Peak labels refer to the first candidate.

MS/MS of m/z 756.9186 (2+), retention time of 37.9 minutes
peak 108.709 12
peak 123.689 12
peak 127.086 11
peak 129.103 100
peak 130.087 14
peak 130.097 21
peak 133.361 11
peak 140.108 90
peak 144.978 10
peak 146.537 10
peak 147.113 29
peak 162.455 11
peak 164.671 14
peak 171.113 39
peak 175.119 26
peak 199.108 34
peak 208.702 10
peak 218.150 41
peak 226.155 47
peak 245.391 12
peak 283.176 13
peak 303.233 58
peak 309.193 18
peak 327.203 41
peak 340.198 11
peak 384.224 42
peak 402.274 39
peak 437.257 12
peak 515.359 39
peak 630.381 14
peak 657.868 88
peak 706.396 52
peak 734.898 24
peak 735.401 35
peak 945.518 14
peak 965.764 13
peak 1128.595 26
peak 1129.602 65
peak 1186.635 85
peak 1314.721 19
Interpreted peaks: 147.113: y1, 218.150: y2, 402.274: y3, 515.359: y4, 630.381: y5, 945.518: y8, 1129.602: y10, 1186.635: y11, 1314.721: y12, 657.868: y12 2+, 706.396: y13 2+, 199.108: b2, 327.203: b3, 384.224: b4, 129.103: y1-H2O, 130.087: y1-NH3, 309.193: b3-H2O, 171.113: a2, 226.155: internal PK, 283.176: internal PKG
Interpretation: TPKGPSSVEDIK[+56.0262]AK
How sure: 0.90
Close rivals: none close
PTMs: propionylation on K12
Calculated mass: 1511.8195 Da
Precursor error: +2.1 ppm

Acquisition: Taxonomy: Homo sapiens. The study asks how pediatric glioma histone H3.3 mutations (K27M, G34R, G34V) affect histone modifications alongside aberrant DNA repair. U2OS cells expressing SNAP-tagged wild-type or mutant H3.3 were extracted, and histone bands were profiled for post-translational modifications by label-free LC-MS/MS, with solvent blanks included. Peptides were produced with trypsin as the protease. MS/MS on Q Exactive HF, fragmentation by HCD.